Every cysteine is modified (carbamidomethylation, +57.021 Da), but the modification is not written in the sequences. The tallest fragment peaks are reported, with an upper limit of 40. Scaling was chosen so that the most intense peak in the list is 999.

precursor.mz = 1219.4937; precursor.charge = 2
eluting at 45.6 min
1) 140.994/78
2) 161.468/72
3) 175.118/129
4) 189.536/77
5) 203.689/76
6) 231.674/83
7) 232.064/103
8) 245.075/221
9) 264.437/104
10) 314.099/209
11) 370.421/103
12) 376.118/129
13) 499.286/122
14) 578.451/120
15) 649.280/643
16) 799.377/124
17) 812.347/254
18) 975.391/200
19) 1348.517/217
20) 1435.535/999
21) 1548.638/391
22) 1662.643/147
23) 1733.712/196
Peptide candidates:
* EMDESLANLSEDEYYSEEER (confidence 0.90)
PTMs: none | Elemental formula: C100H148N24O45S | Matched intensity: 70% | Protein: Lysine-specific histone demethylase 1A (KDM1A, O60341) | Taxon: Homo sapiens | Neutral mass: 2436.973 Da | Order taken from the database: E1-D3, E4-L6, A7-N8, E11-E13, S16-E19
Ions assigned: [(1435.535, "y11"), (649.280, "y5"), (1548.638, "y12"), (812.347, "y6"), (245.075, "int. DE"), (1348.517, "y10"), (975.391, "y7"), (1733.712, "y14"), (175.118, "y1"), (376.118, "b3")]

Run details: Organism(s): Homo sapiens. The enzyme used for digestion was trypsin. Method used for fragmentation: HCD.